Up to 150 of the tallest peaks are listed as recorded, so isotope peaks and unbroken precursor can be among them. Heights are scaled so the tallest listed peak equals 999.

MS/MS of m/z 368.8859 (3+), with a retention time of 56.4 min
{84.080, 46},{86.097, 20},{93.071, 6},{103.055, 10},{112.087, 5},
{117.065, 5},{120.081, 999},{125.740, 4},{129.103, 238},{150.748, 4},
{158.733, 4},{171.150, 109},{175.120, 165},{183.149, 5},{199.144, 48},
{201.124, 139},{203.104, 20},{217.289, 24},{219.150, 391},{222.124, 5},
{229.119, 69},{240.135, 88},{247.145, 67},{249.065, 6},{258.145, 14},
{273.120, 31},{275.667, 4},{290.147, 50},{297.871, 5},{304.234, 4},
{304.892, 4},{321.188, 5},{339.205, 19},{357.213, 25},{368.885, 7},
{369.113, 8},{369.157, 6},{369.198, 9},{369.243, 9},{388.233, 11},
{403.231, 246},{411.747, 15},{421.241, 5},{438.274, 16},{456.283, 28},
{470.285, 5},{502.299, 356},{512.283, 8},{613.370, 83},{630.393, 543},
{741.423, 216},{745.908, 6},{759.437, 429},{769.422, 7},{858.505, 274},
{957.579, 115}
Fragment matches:
mz,ion
175.120,y1
290.147,y2
403.231,y3
502.299,y4
630.393,y5
759.437,y6
858.505,y7
957.579,y8
247.145,b2
273.120,y2-NH3
613.370,y5-NH3
741.423,y6-H2O
421.241,y7-NH3^2
470.285,y8-H2O^2
219.150,a2
368.885,precursor^3
171.150,int. VV-CO
199.144,int. VV
201.124,int. VE-CO
229.119,int. VE
240.135,int. EK-H2O
258.145,int. EK
339.205,int. VEK-H2O
357.213,int. VEK
456.283,int. VVEK
84.080,imm K-NH3
86.097,imm L/I
112.087,imm R-NH3
120.081,imm F
Possible peptides:
  FVVEKVLDR (confidence 99%)
Modifications: none
Chemical formula: C51H85N13O14
Precursor mass error: +1.8 ppm
Cleavages seen: 8 of 8
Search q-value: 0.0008
Protein: Chromobox protein homolog 3 (CBX3, Q13185)
Position in protein: 30-38
Taxon: Homo sapiens

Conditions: Species sampled: Homo sapiens. Conditions of this sample: extract: MHC class I immunoprecipitated peptides. Enzyme: none (no digestion step). Instrument of acquisition: orbitrap.